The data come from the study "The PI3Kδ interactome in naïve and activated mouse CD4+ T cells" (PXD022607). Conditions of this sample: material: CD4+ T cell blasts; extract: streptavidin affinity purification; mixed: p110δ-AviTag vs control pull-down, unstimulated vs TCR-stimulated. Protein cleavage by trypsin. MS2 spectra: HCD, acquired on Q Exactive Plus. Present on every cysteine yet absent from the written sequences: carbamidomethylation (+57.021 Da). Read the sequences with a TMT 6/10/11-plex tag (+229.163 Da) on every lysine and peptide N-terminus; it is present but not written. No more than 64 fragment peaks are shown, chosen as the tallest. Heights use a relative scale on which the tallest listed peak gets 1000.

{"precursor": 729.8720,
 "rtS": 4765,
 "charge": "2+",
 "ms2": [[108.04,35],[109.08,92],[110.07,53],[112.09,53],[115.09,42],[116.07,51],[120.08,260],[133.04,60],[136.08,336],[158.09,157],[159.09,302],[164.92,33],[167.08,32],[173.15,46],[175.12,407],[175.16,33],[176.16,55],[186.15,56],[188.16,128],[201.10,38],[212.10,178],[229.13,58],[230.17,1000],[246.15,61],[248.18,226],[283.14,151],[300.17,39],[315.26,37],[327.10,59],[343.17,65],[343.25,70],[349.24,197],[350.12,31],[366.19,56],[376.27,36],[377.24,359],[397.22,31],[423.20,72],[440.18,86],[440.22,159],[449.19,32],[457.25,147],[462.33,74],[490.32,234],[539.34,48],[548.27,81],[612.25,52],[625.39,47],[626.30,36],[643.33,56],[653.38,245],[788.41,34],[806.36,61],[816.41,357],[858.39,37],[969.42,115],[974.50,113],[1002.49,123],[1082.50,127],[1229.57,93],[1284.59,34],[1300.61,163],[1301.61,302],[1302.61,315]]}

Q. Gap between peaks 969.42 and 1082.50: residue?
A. They sit 113.08 apart, and that matches leucine or isoleucine (L/I) (residue mass 113.08).

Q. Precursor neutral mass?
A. The neutral mass is 1457.729 Da, from (m/z − 1.00728) × 2.

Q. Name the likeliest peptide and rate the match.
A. {"FLYM(+31.99)WPNAR": 0.90}

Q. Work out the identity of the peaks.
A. tag ion (230.17); y_1 (175.12); b_1 (377.24); b_4 (816.41); Y immonium (136.08); W immonium (159.09); F immonium (120.08); b_3 (653.38); b_2 (490.32); a_1 (349.24); internal PN (212.10); y_4-NH3 (440.22); y_1-NH3 (158.09); internal PNA (283.14); y_4 (457.25); y_8 (1082.50); b_5 (1002.49); y_7 (969.42); a_5 (974.50); internal LYM(+31.99) (440.18); a_2 (462.33); y_3-NH3 (343.17); y_2 (246.15); y_6 (806.36); internal YM(+31.99) (327.10); y_4++ (229.13); y_5 (643.33); R-NH3 immonium (112.09); a_3 (625.39); y_5-NH3 (626.30); a_4 (788.41); internal M(+31.99)W (350.12)